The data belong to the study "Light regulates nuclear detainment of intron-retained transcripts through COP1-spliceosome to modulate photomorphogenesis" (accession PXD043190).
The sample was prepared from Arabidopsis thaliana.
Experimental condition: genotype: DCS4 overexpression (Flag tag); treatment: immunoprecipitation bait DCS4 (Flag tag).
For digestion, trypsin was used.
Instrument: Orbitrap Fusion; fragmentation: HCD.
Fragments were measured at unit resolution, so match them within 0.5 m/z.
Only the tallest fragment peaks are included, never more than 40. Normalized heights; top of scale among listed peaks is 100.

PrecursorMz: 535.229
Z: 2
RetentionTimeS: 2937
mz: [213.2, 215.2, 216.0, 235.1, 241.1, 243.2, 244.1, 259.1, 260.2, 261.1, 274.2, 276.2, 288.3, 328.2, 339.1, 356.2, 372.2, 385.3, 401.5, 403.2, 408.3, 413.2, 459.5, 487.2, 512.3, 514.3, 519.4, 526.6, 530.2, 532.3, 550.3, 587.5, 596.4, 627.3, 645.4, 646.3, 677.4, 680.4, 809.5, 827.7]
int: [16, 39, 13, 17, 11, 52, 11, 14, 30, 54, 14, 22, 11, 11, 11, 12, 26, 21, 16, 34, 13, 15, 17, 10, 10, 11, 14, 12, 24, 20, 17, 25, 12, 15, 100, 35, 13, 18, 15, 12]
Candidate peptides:
- IEESADFQM (prob. 98%)
Mods: none
Bond coverage: 4 of 8
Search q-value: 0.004
Observed mass: 1068.443 Da
Order taken from the database: I1-E2, S4-A5, F7-M9
Interpreted peaks: 215.2 is a2, 243.2 is b2, 260.2 is y2-H2O, 261.1 is y2-NH3, 372.2 is b3, 408.3 is y3-NH3, 512.3 is b5-H2O, 526.6 is p-H2O^2, 530.2 is b5, 627.3 is b6-H2O, 645.4 is b6, 646.3 is b6 isotope